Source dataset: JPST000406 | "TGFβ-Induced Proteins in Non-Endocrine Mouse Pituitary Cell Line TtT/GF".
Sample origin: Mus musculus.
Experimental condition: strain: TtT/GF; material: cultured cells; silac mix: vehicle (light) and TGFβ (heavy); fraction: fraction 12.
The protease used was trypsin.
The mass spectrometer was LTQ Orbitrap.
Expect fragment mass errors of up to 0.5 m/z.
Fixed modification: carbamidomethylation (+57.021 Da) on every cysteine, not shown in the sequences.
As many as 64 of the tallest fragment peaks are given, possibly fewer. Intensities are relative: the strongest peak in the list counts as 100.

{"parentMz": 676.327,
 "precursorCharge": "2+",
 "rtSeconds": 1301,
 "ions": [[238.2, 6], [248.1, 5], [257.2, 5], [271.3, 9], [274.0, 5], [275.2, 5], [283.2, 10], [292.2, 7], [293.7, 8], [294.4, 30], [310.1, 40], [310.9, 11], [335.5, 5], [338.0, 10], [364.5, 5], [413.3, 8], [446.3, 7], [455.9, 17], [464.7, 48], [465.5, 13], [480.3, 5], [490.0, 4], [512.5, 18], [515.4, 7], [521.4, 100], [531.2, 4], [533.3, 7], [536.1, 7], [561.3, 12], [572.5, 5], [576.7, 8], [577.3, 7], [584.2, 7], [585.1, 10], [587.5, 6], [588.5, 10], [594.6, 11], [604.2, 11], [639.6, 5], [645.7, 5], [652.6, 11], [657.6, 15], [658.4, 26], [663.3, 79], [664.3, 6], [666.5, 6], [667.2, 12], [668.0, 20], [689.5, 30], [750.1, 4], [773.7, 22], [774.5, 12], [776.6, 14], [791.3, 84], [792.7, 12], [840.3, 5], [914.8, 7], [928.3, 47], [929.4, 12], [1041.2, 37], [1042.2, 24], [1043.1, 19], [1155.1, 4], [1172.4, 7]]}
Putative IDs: {"YFLHQSHEER[+6.0201]": "almost certain, 99%"}
PTMs: a heavy SILAC label on R10 | Molecular formula: C54[13C]6H84N18O18 | Calculated monoisotopic mass: 1350.6412 Da | Explained intensity: 59% | Backbone bonds with an ion: 6 of 9 | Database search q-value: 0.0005 | Protein match: Ferritin heavy chain (Fth1, P09528) | Organism: Mus musculus | Order not fixed by the main ion series: Y1-F2, H7-E8, E9-R10
Assignments:
310.1,y2
663.3,y5
791.3,y6
928.3,y7
464.7,y7^2+
1041.2,y8
521.4,y8^2+
310.9,b2
561.3,b4
689.5,b5
776.6,b6
292.2,y2-H2O
455.9,y7-H2O^2+
283.2,a2
533.3,a4
667.2,p-H2O^2+
664.3,y5 isotope
929.4,y7 isotope
1042.2,y8 isotope